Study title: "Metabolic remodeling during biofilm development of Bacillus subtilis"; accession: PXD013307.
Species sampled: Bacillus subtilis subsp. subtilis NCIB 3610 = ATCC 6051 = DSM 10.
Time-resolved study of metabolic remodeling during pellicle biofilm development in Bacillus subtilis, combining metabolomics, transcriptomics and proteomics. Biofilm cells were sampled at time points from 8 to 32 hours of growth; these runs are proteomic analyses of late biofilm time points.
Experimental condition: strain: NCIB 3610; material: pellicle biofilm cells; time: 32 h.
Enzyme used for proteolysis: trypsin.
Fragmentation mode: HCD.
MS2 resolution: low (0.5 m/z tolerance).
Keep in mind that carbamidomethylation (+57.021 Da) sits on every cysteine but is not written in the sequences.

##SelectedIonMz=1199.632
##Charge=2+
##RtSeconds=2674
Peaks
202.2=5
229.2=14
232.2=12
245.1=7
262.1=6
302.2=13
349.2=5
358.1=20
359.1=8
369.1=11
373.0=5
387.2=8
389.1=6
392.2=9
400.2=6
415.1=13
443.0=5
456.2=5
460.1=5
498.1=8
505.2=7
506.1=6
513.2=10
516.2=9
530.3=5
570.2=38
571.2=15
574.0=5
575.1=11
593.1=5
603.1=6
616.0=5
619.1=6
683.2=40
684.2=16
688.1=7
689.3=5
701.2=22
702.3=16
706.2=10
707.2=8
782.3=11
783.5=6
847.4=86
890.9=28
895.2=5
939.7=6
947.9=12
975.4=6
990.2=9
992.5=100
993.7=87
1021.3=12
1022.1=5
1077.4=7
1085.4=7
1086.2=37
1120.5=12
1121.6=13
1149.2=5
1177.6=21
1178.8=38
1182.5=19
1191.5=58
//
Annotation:
mz,ion
232.2,y_2 +GR
369.1,y_3 +H
456.2,y_4 +S
513.2,y_5 +G
570.2,y_6 +G
683.2,y_7 +L
782.3,y_8 +V
992.5,y_10 +PL
1177.6,y_12 +GK
847.4,y_17²⁺
890.9,y_18²⁺ +S
1021.3,y_20²⁺ +FN
1085.4,y_21²⁺ +E
229.2,b_2 +ID
358.1,b_3 +E
505.2,b_4 +F
619.1,b_5 +N
706.2,b_6 +S
975.4,y_10-NH3
1120.5,b_10 or y_11
1191.5,precursor-NH3²⁺
571.2,y_6 isotope
684.2,y_7 isotope
783.5,y_8 isotope
Call: IDEFNSPGFITGKPLVLGGSHGR (very strong, 99%)
Calculated monoisotopic mass: 2397.2441 Da
Explained intensity: 54%
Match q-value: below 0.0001
Protein match: Cryptic catabolic NAD-specific glutamate dehydrogenase GudB (gudB, P50735)
Precursor neutral mass: 2397.249 Da
Order taken from the database: I1-D2, P7-T11, G12-K13, P14-L15, G22-R23